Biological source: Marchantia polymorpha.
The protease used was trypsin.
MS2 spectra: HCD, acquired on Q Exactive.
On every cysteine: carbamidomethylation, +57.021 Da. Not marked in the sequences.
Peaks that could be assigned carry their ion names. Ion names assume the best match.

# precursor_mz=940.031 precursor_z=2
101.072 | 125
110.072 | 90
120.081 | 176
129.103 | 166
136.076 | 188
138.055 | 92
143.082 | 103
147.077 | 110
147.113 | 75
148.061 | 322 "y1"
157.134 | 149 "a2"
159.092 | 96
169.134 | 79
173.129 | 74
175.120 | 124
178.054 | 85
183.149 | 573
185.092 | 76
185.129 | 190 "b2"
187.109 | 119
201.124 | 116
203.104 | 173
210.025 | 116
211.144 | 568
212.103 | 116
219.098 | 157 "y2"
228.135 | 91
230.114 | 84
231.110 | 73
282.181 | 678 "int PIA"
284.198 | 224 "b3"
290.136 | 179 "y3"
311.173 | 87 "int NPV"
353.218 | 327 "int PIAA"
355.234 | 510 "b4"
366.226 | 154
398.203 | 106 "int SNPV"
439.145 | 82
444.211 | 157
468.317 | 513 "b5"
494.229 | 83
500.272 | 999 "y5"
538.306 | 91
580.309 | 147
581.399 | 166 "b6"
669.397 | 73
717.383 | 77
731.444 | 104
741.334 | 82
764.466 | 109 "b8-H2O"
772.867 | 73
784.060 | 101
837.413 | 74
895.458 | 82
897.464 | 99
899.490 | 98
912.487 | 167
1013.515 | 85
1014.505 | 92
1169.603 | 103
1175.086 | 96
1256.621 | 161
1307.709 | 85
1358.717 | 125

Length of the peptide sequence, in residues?
A total of 19 residues.

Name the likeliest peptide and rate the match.
  AIVAIISNPVNSTVPIAAE (very high)

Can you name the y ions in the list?
y1, y2, y3 and y5.

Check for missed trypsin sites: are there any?
The peptide contains none.

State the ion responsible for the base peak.
The signal at m/z 500.272 is annotated y5: the last 5 residues (PIAAE), charge 1+.